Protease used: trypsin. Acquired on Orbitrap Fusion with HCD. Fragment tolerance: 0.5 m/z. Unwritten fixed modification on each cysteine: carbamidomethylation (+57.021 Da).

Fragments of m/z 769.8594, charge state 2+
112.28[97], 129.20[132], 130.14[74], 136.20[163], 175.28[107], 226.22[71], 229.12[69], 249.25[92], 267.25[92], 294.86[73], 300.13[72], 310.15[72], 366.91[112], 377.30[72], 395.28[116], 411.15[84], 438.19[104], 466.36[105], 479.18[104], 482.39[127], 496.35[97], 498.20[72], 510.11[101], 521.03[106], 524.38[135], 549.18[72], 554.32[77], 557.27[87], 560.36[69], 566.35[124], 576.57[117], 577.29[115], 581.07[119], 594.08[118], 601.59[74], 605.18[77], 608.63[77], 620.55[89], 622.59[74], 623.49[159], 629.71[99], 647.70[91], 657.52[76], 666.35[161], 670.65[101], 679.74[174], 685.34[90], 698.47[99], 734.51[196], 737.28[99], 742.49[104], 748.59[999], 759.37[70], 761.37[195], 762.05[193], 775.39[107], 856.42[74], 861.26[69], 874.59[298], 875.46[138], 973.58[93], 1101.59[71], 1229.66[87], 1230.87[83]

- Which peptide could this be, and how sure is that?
  [+43.0058]-HEQGAVHAAEGYAR (fairly high)

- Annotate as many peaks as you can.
  874.59: y8+
136.20: imm. Y
666.35: y6+
875.46: y8+ isotope
566.35: b5+
577.29: y5-H2O+
175.28: y1+
466.36: y4+
438.19: b3+
737.28: y7+
973.58: y9+
1229.66: y12+
549.18: b5-NH3+
310.15: b2+
1101.59: y11+
229.12: y2-NH3+

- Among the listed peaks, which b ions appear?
  b2, b3 and b5.

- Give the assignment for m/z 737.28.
  m/z 737.28 is due to y7+, that is, the last 7 residues (AAEGYAR), charge 1+.

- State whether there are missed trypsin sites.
  No.